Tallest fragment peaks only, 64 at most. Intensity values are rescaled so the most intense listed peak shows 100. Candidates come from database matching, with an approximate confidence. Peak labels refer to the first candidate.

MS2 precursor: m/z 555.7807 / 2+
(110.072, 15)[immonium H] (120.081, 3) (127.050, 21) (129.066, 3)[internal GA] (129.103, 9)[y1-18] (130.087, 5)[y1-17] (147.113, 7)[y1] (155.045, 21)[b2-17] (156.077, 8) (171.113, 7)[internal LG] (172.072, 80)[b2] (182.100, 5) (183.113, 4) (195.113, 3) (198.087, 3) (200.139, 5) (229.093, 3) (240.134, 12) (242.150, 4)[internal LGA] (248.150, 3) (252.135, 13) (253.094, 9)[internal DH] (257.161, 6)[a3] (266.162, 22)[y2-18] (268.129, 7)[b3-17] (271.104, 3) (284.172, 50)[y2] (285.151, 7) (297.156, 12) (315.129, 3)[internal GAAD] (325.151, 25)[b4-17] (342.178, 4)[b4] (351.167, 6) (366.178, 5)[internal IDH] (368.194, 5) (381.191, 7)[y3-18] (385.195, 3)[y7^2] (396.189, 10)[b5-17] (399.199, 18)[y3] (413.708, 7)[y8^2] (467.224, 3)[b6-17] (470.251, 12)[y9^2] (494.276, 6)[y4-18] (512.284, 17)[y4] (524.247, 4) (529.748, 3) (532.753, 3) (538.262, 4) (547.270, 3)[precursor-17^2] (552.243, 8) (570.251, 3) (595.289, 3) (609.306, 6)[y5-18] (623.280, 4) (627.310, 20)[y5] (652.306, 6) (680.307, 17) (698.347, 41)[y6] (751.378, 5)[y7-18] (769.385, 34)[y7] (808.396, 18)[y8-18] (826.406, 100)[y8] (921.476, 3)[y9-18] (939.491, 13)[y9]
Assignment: GNLGAADIDHK
Confidence: almost certain, 99%
Mods: none; Mass error: +0.3 ppm; Share of listed intensity explained: 78%; Bond coverage: 9 of 10; Protein: Splicing factor 3B subunit 1 (SF3B1, O75533); Location: 877-887

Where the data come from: Source species: Homo sapiens. Fragmentation was carried out by HCD.